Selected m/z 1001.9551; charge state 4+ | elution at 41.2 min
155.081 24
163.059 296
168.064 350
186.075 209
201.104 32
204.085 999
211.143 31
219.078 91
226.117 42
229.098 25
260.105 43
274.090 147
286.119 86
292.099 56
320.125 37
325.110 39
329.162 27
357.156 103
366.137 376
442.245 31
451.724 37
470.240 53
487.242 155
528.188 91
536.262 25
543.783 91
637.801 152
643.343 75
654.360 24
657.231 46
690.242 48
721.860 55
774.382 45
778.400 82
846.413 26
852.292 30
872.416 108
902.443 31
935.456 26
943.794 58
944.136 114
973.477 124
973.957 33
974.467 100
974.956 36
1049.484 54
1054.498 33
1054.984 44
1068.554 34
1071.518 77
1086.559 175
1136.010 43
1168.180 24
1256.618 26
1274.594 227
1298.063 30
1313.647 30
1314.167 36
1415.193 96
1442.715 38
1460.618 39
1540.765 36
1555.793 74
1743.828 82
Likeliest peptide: M(ox)ATPLLMQALPMGALPQGPMQNATK carrying about 1378 Da of N-glycan of unsettled composition, 90%
Precursor neutral mass: 4003.791 Da
Ions assigned:
155.081 24 b2-CH4SO
163.059 296 ?
168.064 350 ox HexNAc-2H2O
186.075 209 ox HexNAc-H2O
201.104 32 internal-PM-CO
204.085 999 ox HexNAc
211.143 31 internal-PL
219.078 91 b2
226.117 42 internal-PQ
229.098 25 internal-PM
260.105 43 internal-MQ
274.090 147 ?
286.119 86 internal-PMG
292.099 56 ?
320.125 37 b3
325.110 39 ?
329.162 27 ?
357.156 103 internal-PMQ
366.137 376 ox HexHexNAc
442.245 31 ?
451.724 37 ?
470.240 53 internal-PMGAL
487.242 155 ?
528.188 91 ox Hex2HexNAc
536.262 25 y10++
543.783 91 ?
637.801 152 ?
643.343 75 b6
654.360 24 internal-PLLMQA
657.231 46 ?
690.242 48 ?
721.860 55 ?
774.382 45 b7
778.400 82 ?
846.413 26 y8
852.292 30 ?
872.416 108 ?
902.443 31 b8
935.456 26 ?
943.794 58 Y1+++
944.136 114 Y1+++ isotope
973.477 124 b9
973.957 33 ?
974.467 100 y9
974.956 36 ?
1049.484 54 ?
1054.498 33 y10-NH3
1054.984 44 ?
1068.554 34 b10-H2O
1071.518 77 y10
1086.559 175 b10
1136.010 43 ?
1168.180 24 ?
1256.618 26 ?
1274.594 227 ?
1298.063 30 ?
1313.647 30 Y0++
1314.167 36 ?
1415.193 96 Y1++
1442.715 38 b14
1460.618 39 ?
1540.765 36 y15
1555.793 74 b15
1743.828 82 ?

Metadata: Enzymatic digestion was performed using trypsin. MS/MS fragmentation: HCD.